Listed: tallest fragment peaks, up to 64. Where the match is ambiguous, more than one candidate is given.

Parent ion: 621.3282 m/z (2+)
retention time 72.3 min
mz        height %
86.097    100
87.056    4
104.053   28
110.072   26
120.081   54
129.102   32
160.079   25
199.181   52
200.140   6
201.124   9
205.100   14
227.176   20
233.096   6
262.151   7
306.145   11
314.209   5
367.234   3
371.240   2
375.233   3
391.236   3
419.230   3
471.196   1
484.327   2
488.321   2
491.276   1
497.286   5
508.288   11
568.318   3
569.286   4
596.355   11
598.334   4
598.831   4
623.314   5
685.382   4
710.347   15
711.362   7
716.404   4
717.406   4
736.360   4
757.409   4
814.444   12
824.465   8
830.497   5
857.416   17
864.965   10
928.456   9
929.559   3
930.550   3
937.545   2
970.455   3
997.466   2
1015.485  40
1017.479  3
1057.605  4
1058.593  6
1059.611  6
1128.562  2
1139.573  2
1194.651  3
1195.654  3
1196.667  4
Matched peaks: 262.151 = y2 +SR, 508.288 = y4 +FV, 623.314 = y5 +D, 710.347 = y6 +S, 857.416 = y7 +F, 928.456 = y8 +A, 1015.485 = y9 +S, 1128.562 = y10 +L, 227.176 = b2 +LL, 314.209 = b3 +S, 997.466 = y9-H2O, 367.234 = b4-H2O, 199.181 = a2, 201.124 = LS internal, 306.145 = SAF internal, 419.230 = LSAF internal, 86.097 = imm L/I, 120.081 = imm F
Sequence: LLSAFSDFVSR 99%
Mods: none | Intensity explained: 56% | Backbone bonds with an ion: 8 of 10 | From protein: RNA-binding protein 44 (Rbm44, Q3V089) | Residues: 651-661 | Residues whose order the peaks leave open: F8-V9, S10-R11

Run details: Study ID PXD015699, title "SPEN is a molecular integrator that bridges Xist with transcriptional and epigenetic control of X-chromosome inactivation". The origin of the sample is Mus musculus. Conditions of this sample: material: nuclear extract; extract: GFP-trap immunoprecipitate. Enzymatic digestion was performed using trypsin. Spectra from Q Exactive HF-X, fragmentation method HCD.